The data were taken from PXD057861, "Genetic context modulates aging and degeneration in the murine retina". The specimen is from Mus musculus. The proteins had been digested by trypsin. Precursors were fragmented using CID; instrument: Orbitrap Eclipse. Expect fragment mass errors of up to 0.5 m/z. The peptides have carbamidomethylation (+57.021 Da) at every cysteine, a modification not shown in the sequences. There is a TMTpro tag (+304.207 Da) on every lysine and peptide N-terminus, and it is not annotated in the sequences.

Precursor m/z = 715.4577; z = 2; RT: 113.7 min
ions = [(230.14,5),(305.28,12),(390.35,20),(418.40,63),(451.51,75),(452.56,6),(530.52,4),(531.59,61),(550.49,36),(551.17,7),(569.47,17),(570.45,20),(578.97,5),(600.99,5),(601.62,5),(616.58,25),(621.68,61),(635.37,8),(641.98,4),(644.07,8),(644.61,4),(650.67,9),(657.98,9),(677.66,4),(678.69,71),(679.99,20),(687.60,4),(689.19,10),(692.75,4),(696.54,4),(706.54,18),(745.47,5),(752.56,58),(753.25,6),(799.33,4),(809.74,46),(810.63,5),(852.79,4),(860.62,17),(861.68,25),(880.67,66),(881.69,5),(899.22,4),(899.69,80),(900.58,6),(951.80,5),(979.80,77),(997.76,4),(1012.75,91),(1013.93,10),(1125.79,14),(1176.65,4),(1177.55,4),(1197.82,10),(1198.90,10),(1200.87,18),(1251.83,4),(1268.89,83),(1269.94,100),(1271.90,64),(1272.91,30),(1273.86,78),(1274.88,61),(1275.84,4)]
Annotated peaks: 390.35 is a1, 418.40 is b1, 451.51 is y1, 452.56 is y1 iso1, 531.59 is b2, 550.49 is y2, 621.68 is y3, 650.67 is a3, 678.69 is b3, 706.54 is prec-H2O++, 752.56 is y4, 809.74 is b4, 810.63 is b4 iso1, 852.79 is a5, 880.67 is b5, 899.69 is y5, 900.58 is y5 iso1, 951.80 is a6, 979.80 is b6, 1012.75 is y6, 1013.93 is y6 iso1
Likeliest peptide: LLFMAVK (confident)
Modified residues: only the fixed ones | Elemental formula: C56[13C]14H118N10[15N]4O14S | Calculated monoisotopic mass: 1428.9024 Da | Error: -1.1 ppm | Bond coverage: 6 of 6 | Protein match: Photoreceptor-specific nuclear receptor (Nr2e3, Q9QXZ7) | Residues: 214-220 | Taxon: Mus musculus | Measured neutral mass: 1428.901 Da